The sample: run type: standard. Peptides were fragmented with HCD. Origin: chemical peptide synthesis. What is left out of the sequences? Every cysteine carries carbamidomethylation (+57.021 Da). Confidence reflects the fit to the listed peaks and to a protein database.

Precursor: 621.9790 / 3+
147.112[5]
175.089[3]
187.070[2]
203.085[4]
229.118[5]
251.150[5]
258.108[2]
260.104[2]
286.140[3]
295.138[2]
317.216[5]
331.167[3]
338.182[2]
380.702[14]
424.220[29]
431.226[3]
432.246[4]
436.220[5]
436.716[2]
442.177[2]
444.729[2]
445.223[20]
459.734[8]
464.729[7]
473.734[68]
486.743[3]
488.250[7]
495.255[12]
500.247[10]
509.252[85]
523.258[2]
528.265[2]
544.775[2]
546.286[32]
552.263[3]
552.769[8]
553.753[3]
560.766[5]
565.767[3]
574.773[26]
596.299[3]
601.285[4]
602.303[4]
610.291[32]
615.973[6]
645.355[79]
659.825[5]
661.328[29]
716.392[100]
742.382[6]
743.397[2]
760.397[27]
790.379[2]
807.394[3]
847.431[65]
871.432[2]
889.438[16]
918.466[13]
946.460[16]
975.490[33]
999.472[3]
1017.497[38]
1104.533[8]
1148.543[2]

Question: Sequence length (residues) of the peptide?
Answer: Peptide length = 18 residues.

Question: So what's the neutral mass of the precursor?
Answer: Multiplying (m/z − 1.00728) by 3 gives a neutral mass of 1862.915 Da.

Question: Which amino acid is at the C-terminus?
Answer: K (lysine).

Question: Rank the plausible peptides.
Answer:
#1 LHSPPEVEGAMAVNDGLK	almost certain, 99%

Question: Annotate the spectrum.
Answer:
| m/z | ion |
|---|---|
| 147.112 | y1 |
| 317.216 | y3 |
| 432.246 | y4 |
| 546.286 | y5 |
| 645.355 | y6 |
| 716.392 | y7 |
| 847.431 | y8 |
| 424.220 | y8++ |
| 918.466 | y9 |
| 459.734 | y9++ |
| 975.490 | y10 |
| 488.250 | y10++ |
| 1104.533 | y11 |
| 552.769 | y11++ |
| 602.303 | y12++ |
| 807.394 | y16++ |
| 251.150 | b2 |
| 338.182 | b3 |
| 661.328 | b6 |
| 331.167 | b6++ |
| 760.397 | b7 |
| 380.702 | b7++ |
| 889.438 | b8 |
| 445.223 | b8++ |
| 946.460 | b9 |
| 473.734 | b9++ |
| 1017.497 | b10 |
| 509.252 | b10++ |
| 1148.543 | b11 |
| 574.773 | b11++ |
| 610.291 | b12++ |
| 659.825 | b13++ |
| 742.382 | b7-H2O |
| 871.432 | b8-H2O |
| 436.220 | b8-H2O++ |
| 464.729 | b9-H2O++ |
| 500.247 | b10-H2O++ |
| 565.767 | b11-H2O++ |
| 601.285 | b12-H2O++ |
| 615.973 | p-H2O+++ |
| 175.089 | int AM-CO |
| 187.070 | int EG |
| 203.085 | int AM |
| 229.118 | int EV |
| 258.108 | int EGA |
| 260.104 | int GAM |
| 286.140 | int VEG |
| 552.263 | int PPEVE |